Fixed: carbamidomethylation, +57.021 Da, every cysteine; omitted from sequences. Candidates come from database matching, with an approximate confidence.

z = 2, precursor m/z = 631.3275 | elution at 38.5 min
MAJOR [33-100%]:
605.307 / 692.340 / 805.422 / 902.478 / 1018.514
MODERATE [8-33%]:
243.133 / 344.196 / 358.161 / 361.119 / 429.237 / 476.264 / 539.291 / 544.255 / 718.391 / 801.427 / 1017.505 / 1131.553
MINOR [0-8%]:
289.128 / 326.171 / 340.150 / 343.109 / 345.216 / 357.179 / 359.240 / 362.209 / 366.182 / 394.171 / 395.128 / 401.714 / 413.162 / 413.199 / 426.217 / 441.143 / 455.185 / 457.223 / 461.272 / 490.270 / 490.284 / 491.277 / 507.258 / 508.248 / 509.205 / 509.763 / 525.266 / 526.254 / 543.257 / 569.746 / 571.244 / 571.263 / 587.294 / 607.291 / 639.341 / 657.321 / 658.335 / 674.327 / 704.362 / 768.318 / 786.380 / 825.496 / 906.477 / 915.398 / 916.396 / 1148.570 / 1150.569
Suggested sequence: LEN[Deamidated]VSLEMLGR
How sure: 99%
Monoisotopic mass: 1260.6384 Da | Precursor mass error: +1.6 ppm | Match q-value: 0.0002 | Protein's organism: Caulobacter vibrioides | Precursor neutral mass: 1260.640 Da
Peak annotations: b2 243.13; b3-H2O 340.15; b3 358.16; a4 429.24; b4 457.22; y4 476.26; b5-H2O 526.25; b5 544.26; y5-H2O 587.29; y5 605.31; b6-H2O 639.34; y6 718.39; b7 786.38; y7 805.42; y10 1148.57

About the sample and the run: Organism of origin: Caulobacter vibrioides NA1000. The sample: strain: NA1000; material: whole cells. Digestion was done with trypsin. The instrument used was timsTOF Pro.